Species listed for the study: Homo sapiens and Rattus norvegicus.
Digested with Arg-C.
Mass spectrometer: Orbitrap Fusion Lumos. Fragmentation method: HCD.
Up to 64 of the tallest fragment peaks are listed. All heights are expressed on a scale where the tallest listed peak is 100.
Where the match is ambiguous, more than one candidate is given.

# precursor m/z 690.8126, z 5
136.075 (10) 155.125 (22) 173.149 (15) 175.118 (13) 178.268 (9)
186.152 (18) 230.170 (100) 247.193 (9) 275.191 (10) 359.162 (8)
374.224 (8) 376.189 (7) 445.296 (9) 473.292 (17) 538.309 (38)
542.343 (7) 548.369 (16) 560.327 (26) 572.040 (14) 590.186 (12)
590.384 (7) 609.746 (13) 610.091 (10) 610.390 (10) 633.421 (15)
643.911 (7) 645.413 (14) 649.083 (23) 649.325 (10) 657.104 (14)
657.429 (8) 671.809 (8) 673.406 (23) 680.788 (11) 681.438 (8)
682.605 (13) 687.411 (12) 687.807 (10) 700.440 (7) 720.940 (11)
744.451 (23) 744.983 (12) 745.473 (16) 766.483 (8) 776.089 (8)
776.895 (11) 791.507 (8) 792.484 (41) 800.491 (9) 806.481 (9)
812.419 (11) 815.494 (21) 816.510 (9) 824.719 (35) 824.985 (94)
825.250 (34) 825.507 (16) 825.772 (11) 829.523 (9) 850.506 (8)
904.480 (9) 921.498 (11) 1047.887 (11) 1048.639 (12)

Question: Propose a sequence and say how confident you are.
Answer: (tmt)-SGVSLAALK(tmt)K(tmt)ALAAAGYDVEK(tmt)NNSR
Confidence in the match: very high

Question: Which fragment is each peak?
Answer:
- imm(Y), 136.08
- y1, 175.12
- intact tag, 230.17
- y3-NH3, 359.16
- b2, 374.22
- y3, 376.19
- a3, 445.30
- b3, 473.29
- y7²⁺, 538.31
- b10³⁺, 548.37
- b4, 560.33
- b11³⁺, 572.04
- b12³⁺, 609.75
- b13³⁺, 633.42
- a5, 645.41
- b14³⁺, 657.10
- b5, 673.41
- b15³⁺, 680.79
- p-NH3⁵⁺, 687.41
- b6, 744.45
- y12²⁺, 776.90
- b18³⁺, 792.48
- y13²⁺, 812.42
- b7, 815.49
- b19³⁺, 825.51
- y15²⁺, 904.48

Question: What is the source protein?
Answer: Histone H1.4 (H1-4, P10412, Homo sapiens), residues 55 to 79 (other genes whose proteins hold it: 5).

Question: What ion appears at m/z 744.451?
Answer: m/z 744.451 is labelled b6, which refers to the first 6 residues (SGVSLA), charge 1+.